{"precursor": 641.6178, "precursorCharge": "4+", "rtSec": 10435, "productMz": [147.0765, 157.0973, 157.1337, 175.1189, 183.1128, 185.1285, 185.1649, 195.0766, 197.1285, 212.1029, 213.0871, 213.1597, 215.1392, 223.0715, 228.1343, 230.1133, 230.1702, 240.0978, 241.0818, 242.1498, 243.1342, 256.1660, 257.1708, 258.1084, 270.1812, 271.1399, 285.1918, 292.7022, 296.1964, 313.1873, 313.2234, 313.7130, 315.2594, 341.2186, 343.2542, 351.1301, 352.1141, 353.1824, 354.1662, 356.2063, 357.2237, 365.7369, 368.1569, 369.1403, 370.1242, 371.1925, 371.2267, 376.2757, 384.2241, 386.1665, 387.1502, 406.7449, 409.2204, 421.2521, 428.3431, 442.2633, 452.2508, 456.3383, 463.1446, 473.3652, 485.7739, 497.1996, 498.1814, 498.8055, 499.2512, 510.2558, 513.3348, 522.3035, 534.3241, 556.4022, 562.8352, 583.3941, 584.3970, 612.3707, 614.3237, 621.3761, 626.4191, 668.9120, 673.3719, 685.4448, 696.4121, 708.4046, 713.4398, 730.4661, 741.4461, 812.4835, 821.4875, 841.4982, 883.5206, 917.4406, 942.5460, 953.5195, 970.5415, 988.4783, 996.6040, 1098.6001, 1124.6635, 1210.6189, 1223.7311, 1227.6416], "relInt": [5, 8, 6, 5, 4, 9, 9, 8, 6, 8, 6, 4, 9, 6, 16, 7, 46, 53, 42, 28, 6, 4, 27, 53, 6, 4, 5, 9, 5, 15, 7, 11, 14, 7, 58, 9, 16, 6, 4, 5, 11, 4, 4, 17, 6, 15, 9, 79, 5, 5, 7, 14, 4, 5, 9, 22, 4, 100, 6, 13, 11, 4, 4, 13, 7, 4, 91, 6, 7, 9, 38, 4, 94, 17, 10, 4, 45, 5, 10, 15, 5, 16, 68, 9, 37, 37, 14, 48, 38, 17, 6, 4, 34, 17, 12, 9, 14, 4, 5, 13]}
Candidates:
- (tmt)-LIQEQEQELVGALAADLHK(tmt) | 99%
Error: -0.1 ppm; Cleavages seen: 18 of 18; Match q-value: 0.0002; From protein: Aldehyde dehydrogenase, dimeric NADP-preferring (ALDH3A1, P30838); Protein positions: 36-54; Taxon: Homo sapiens; Order not fixed by the main ion series: none
Identified fragments: 456.3383 = b(2), 584.3970 = b(3), 513.3348 = y(2), 376.2757 = y(1), 713.4398 = b(4), 343.2542 = b(1), 240.0978 = internal QE-H2O, 258.1084 = internal QE, 841.4982 = b(5), 230.1702 = tag ion, 626.4191 = y(3), 562.8352 = y(9)^2, 883.5206 = y(6), 741.4461 = y(4), 812.4835 = y(5), 970.5415 = b(6), 242.1498 = internal IQ, 257.1708 = y(2)^2, 442.2633 = y(6)^2, 369.1403 = internal EQE-H2O, 612.3707 = y(10)^2, 228.1343 = internal VGA, 371.1925 = internal IQE, 313.1873 = internal GALA, 685.4448 = a(4), 315.2594 = a(1), 406.7449 = y(5)^2, 1124.6635 = y(9), 498.8055 = y(7)^2, 1227.6416 = b(8), 996.6040 = y(7), 313.7130 = y(3)^2, 215.1392 = internal EL-CO, 185.1285 = internal AL, 1098.6001 = b(7), 428.3431 = a(2), 371.2267 = y(4)^2, 185.1649 = internal LV-CO, 556.4022 = a(3), 157.0973 = internal VG, 534.3241 = y(8)^2, 230.1133 = internal QE-CO, 341.2186 = internal LVGA, 387.1502 = internal EQE, 499.2512 = internal IQEQ, 157.1337 = internal AL-CO, 942.5460 = a(6), 243.1342 = internal EL, 353.1824 = internal IQE-H2O, 270.1812 = internal LVG, 668.9120 = y(11)^2, 386.1665 = internal QEQ, 696.4121 = b(4)-NH3, 1223.7311 = y(10), 368.1569 = internal QEQ-H2O, 1210.6189 = b(8)-NH3, 213.1597 = internal LV, 256.1660 = internal ALA, 953.5195 = b(6)-NH3

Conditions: The biological source of the sample is Homo sapiens. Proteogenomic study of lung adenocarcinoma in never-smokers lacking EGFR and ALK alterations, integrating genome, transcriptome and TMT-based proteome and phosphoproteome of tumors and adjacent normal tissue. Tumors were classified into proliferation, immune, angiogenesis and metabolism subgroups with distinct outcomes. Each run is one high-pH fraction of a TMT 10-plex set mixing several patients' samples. The sample: material: lung tissue; clinical group: never-smoker lung adenocarcinoma without EGFR or ALK alteration; extract: tryptic peptides, high-pH reversed-phase fraction, global proteome; fraction: 13. Enzyme: trypsin. MS/MS on Q Exactive, fragmentation by HCD.